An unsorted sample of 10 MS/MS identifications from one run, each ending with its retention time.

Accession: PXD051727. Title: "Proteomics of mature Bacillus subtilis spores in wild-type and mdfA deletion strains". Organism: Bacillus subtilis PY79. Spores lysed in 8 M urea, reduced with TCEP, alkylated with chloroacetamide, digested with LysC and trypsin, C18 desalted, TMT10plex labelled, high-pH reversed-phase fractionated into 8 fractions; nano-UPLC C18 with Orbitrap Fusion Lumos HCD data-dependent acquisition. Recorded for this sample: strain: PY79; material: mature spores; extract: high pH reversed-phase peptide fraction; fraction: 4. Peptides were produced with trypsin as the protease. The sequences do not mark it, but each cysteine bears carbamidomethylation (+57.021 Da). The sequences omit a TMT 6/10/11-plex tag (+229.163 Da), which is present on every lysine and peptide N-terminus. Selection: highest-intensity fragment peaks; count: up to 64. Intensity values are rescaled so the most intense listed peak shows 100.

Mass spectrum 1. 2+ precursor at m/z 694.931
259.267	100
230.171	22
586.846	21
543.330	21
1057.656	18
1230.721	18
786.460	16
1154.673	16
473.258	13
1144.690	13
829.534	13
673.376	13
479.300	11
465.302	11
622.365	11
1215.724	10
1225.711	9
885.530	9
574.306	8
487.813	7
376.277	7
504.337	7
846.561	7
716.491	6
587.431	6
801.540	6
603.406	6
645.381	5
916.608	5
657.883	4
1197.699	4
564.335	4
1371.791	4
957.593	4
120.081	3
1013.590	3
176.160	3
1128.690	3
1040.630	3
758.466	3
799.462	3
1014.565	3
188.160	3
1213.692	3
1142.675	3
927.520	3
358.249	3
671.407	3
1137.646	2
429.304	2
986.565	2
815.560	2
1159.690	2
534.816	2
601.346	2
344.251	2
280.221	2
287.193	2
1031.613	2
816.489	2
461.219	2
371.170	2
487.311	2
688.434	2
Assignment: GADTVLVQK - 0.99
Annotation: 230.171 (tag ion); 287.193 (b1); 376.277 (y1); 473.258 (b3); 487.311 (y2-NH3); 504.337 (y2); 543.330 (y8-NH3²⁺); 574.306 (b4); 603.406 (y3); 645.381 (a5); 673.376 (b5); 716.491 (y4); 758.466 (a6); 786.460 (b6); 815.560 (y5); 885.530 (b7); 916.608 (y6); 1013.590 (b8)
Retention time: 43.1 min

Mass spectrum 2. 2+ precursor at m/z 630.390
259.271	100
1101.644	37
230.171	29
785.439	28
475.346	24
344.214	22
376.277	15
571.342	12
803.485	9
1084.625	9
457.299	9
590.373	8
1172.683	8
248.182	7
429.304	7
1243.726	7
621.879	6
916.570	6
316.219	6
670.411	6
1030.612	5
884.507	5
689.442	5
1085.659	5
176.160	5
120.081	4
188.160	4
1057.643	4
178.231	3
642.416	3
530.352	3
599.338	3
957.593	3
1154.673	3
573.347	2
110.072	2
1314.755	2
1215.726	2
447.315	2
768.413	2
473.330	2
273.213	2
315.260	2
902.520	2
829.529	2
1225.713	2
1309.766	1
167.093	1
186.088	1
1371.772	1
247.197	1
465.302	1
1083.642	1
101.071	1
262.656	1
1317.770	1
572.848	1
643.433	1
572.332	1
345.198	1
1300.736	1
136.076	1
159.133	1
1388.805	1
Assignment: NINVDVK - 0.99
Annotation: 230.171 (tag ion); 316.219 (a1); 344.214 (b1); 376.277 (y1); 429.304 (a2); 457.299 (b2); 475.346 (y2); 571.342 (b3); 573.347 (y3-NH3); 590.373 (y3); 621.879 (precursor-NH3²⁺); 642.416 (a4); 670.411 (b4); 689.442 (y4); 768.413 (b5-NH3); 785.439 (b5); 803.485 (y5); 884.507 (b6); 916.570 (y6)
Retention time: 44.4 min

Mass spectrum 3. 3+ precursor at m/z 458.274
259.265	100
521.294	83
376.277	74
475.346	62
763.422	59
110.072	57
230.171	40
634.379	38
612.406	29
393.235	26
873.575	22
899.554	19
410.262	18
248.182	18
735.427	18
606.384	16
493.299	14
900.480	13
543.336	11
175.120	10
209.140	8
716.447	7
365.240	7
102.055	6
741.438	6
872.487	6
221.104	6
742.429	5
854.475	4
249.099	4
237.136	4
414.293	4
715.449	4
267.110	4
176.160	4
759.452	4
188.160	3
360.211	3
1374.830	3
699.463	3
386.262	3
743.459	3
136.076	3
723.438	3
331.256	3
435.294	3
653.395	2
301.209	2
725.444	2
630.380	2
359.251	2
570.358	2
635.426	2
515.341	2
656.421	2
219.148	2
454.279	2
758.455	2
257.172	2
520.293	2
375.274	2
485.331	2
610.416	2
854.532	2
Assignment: ALEIM[Oxidation]GHK - 0.99
Annotation: 102.055 (Imm-E); 110.072 (Imm-H); 230.171 (tag ion); 257.172 (y2²⁺); 301.209 (b1); 359.251 (y1-NH3); 376.277 (y1); 414.293 (b2); 515.341 (a3); 543.336 (b3); 570.358 (y3); 653.395 (y4-CH4SO); 656.421 (b4)
Retention time: 35.0 min

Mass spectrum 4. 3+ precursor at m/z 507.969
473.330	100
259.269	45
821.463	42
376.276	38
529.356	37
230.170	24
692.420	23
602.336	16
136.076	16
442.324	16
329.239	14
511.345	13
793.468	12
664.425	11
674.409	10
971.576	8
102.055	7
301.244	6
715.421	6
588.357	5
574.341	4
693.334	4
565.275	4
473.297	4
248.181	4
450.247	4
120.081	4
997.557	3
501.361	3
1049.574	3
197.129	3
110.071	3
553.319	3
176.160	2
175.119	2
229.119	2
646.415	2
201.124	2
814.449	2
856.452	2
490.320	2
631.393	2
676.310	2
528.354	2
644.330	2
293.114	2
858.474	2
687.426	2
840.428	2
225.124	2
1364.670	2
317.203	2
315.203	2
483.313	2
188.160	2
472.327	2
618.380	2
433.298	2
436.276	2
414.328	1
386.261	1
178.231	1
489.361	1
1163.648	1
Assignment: VLSYELDPK - 0.99
Annotation: 102.055 (Imm-E); 136.076 (Imm-Y); 201.124 (int(LS)); 229.119 (int(LD)); 230.170 (tag ion); 293.114 (int(YE)); 301.244 (a1); 329.239 (b1); 376.276 (y1); 414.328 (a2); 442.324 (b2); 473.330 (y2); 501.361 (a3); 511.345 (b3-H2O); 529.356 (b3); 588.357 (y3); 664.425 (a4); 674.409 (b4-H2O); 692.420 (b4); 793.468 (a5); 821.463 (b5); 1049.574 (b7)
Retention time: 63.6 min

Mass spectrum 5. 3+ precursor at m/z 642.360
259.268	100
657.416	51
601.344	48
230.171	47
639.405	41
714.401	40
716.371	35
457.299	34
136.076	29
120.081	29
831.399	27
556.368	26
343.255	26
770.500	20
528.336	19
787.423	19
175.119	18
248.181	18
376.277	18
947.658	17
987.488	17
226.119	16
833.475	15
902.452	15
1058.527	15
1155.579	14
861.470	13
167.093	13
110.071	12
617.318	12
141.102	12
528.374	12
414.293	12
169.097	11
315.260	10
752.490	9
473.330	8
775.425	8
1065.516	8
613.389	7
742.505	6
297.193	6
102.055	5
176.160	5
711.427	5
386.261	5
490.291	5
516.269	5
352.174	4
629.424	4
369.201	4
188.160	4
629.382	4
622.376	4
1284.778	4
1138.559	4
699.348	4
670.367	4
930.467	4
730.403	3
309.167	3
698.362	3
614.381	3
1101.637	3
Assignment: INVTIPAGVDDGQQLR - 0.99
Annotation: 141.102 (int(PA-CO)); 169.097 (int(PA)); 175.119 (y1); 226.119 (int(PAG)); 230.171 (tag ion); 315.260 (a1); 343.255 (b1); 457.299 (b2); 528.374 (a3); 556.368 (b3); 601.344 (y5); 629.424 (a4); 639.405 (b4-H2O); 657.416 (b4); 698.362 (y6-H2O); 699.348 (y6-NH3); 716.371 (y6); 742.505 (a5); 752.490 (b5-H2O); 770.500 (b5); 831.399 (y7); 930.467 (y8); 987.488 (y9); 1058.527 (y10); 1138.559 (y11-NH3); 1155.579 (y11)
Retention time: 65.5 min

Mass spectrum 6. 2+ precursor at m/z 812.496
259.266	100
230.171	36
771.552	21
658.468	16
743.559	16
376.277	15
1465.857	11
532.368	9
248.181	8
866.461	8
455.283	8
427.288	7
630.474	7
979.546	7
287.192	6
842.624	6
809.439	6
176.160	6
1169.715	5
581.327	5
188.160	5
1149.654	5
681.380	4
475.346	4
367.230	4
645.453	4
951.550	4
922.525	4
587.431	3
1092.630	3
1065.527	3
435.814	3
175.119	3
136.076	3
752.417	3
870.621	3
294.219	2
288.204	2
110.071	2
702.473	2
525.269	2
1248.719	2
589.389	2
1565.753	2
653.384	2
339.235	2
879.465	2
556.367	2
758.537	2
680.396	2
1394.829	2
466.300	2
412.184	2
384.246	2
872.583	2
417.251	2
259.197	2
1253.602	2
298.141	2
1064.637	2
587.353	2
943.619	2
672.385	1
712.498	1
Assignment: GPAPEANLIGVK - 0.99
Annotation: 230.171 (tag ion); 259.197 (a1); 287.192 (b1); 298.141 (int(APE)); 376.277 (y1); 384.246 (b2); 412.184 (int(PEAN)); 427.288 (a3); 455.283 (b3); 475.346 (y2); 525.269 (int(PEANL)); 532.368 (y3); 645.453 (y4); 653.384 (a5); 681.380 (b5); 752.417 (b6); 758.537 (y5); 866.461 (b7); 872.583 (y6); 943.619 (y7); 951.550 (a8); 979.546 (b8); 1064.637 (a9); 1092.630 (b9); 1149.654 (b10); 1169.715 (y9); 1248.719 (b11)
Retention time: 57.5 min

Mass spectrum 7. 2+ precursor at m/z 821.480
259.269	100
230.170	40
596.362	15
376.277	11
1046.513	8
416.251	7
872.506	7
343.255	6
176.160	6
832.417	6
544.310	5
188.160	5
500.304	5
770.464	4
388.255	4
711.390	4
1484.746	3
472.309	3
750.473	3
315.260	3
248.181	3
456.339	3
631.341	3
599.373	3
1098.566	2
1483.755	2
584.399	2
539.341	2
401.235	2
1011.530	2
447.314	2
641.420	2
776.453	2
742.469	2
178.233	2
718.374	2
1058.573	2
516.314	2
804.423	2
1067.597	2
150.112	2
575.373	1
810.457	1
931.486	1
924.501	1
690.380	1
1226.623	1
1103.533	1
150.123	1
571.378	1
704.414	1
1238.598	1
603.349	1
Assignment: LLQGEPAEQAK - 0.99
Annotation: 230.170 (tag ion); 315.260 (a1); 343.255 (b1); 376.277 (y1); 447.314 (y2); 456.339 (b2); 575.373 (y3); 584.399 (b3); 641.420 (b4); 704.414 (y4); 742.469 (a5); 770.464 (b5); 872.506 (y6); 1058.573 (y8); 1067.597 (b8)
Retention time: 45.5 min

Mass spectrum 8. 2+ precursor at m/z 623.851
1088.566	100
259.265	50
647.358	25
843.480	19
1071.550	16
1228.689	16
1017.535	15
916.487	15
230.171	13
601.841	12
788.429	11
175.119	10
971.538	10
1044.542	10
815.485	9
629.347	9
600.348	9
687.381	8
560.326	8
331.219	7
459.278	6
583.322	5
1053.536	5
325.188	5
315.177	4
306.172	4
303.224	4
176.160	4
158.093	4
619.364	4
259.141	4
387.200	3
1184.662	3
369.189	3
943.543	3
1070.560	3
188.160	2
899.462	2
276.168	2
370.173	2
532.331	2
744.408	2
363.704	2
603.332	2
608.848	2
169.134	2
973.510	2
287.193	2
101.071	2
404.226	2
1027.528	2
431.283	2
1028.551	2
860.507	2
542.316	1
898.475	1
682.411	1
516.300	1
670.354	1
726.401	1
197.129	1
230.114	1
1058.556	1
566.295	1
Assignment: TQTSPVQTR - 0.99
Annotation: 101.071 (Imm-Q); 158.093 (y1-NH3); 175.119 (y1); 230.171 (tag ion); 259.141 (y2-NH3); 276.168 (y2); 303.224 (a1); 325.188 (int(PVQ)); 331.219 (b1); 387.200 (y3-NH3); 404.226 (y3); 431.283 (a2); 459.278 (b2); 532.331 (a3); 542.316 (b3-H2O); 560.326 (b3); 583.322 (y5-NH3); 600.348 (y5); 619.364 (a4); 629.347 (b4-H2O); 647.358 (b4); 670.354 (y6-NH3); 687.381 (y6); 726.401 (b5-H2O); 744.408 (b5); 788.429 (y7); 815.485 (a6); 843.480 (b6); 898.475 (y8-H2O); 899.462 (y8-NH3); 916.487 (y8); 943.543 (a7); 971.538 (b7)
Retention time: 15.7 min

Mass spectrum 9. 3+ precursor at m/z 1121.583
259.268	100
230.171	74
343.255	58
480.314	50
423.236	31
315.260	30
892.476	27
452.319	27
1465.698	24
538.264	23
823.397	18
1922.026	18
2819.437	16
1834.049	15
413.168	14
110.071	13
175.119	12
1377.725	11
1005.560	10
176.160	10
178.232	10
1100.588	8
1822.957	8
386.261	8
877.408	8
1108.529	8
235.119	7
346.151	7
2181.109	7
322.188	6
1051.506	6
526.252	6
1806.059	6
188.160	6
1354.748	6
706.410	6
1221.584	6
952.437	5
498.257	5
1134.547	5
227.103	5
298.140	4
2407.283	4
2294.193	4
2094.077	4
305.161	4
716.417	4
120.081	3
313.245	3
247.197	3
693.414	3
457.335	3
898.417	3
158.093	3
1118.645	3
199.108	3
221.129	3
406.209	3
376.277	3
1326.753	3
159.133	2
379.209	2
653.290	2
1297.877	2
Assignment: LHPEADLISGDVKPFSM[Oxidation]VEGLDDTFR - 0.99
Annotation: 110.071 (Imm-H); 120.081 (Imm-F); 158.093 (y1-NH3); 175.119 (y1); 199.108 (int(PE-CO)); 227.103 (int(PE)); 230.171 (tag ion); 235.119 (int(HP)); 298.140 (int(PEA)); 305.161 (y2-NH3); 315.260 (a1); 322.188 (y2); 343.255 (b1); 406.209 (y3-NH3); 413.168 (int(PEAD)); 423.236 (y3); 452.319 (a2); 457.335 (int(VK)); 480.314 (b2); 526.252 (y9²⁺); 538.264 (y4); 653.290 (y5); 706.410 (b4); 823.397 (y7); 892.476 (b6); 952.437 (y8); 1005.560 (b7); 1051.506 (y9); 1118.645 (b8); 1134.547 (y10-CH4SO); 1221.584 (y11-CH4SO); 1377.725 (b11); 1465.698 (y13-CH4SO); 1806.059 (a13); 1822.957 (y14-CH4SO); 1834.049 (b13); 1922.026 (y15-CH4SO); 2094.077 (y17-CH4SO); 2181.109 (y18-CH4SO); 2294.193 (y19-CH4SO); 2407.283 (y20-CH4SO); 2819.437 (y24-CH4SO)
Retention time: 84.6 min

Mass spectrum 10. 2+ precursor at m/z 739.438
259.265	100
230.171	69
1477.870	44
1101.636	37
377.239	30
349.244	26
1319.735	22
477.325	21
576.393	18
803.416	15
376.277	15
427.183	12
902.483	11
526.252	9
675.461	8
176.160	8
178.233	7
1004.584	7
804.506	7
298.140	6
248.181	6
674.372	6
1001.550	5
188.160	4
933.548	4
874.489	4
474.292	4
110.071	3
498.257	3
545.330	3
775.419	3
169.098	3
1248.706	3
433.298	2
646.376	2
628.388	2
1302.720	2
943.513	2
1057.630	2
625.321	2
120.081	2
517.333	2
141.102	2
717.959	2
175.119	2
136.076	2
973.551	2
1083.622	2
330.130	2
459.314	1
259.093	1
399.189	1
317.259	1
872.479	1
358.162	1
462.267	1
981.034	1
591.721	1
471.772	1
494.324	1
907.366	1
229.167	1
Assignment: FPAEEVVTK - 0.99
Annotation: 120.081 (Imm-F); 230.171 (tag ion); 298.140 (int(PAE)); 330.130 (int(AEE)); 349.244 (a1); 358.162 (int(EEV)); 376.277 (y1); 377.239 (b1); 427.183 (int(PAEE)); 459.314 (y2-H2O); 474.292 (b2); 477.325 (y2); 517.333 (a3); 526.252 (int(PAEEV)); 545.330 (b3); 576.393 (y3); 625.321 (int(PAEEVV)); 646.376 (a4); 674.372 (b4); 675.461 (y4); 775.419 (a5); 803.416 (b5); 804.506 (y5); 874.489 (a6); 902.483 (b6); 933.548 (y6); 973.551 (a7); 1001.550 (b7); 1004.584 (y7); 1083.622 (y8-H2O); 1101.636 (y8); 1477.870 (precursor)
Retention time: 57.6 min